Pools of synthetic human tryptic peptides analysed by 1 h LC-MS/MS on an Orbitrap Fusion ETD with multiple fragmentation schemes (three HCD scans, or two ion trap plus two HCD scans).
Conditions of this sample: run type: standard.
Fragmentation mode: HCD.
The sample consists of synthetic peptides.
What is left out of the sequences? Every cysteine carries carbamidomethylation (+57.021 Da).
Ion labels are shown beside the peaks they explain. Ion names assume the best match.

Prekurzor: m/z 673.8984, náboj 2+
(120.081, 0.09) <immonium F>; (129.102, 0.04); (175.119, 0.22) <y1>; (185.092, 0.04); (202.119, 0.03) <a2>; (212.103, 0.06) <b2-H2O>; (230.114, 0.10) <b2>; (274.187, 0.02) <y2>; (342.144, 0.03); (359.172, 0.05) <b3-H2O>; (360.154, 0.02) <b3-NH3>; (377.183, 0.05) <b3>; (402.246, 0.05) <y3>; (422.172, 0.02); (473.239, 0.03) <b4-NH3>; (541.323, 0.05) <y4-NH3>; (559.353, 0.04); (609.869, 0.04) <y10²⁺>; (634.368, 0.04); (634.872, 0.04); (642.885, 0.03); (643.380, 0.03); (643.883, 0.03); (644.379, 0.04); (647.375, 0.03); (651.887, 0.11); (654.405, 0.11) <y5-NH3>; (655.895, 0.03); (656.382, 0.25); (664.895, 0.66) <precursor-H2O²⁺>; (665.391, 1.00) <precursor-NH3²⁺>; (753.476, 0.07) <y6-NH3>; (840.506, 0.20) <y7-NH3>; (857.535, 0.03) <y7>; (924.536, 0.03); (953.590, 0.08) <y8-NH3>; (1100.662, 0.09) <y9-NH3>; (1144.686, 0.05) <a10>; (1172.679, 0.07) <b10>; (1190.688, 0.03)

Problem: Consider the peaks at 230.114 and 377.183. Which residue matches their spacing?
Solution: The residue mass of phenylalanine (F) is 147.068, which matches the gap of 147.069.

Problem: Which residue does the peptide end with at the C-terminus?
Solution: Arginine (R)

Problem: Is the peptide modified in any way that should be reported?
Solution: None to report.

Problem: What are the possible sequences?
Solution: QTFLSVLRQVR, very high, 99%

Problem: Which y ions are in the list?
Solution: y1, y2, y3, y7 and y10.

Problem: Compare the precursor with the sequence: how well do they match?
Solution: Compared with the calculated m/z (673.8988), the error amounts to -0.6 ppm.

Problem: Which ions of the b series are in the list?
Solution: b2, b3 and b10.

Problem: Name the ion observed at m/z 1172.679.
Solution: The ion b10 gives the peak at m/z 1172.679; it corresponds to the first 10 residues (QTFLSVLRQV), charge 1+.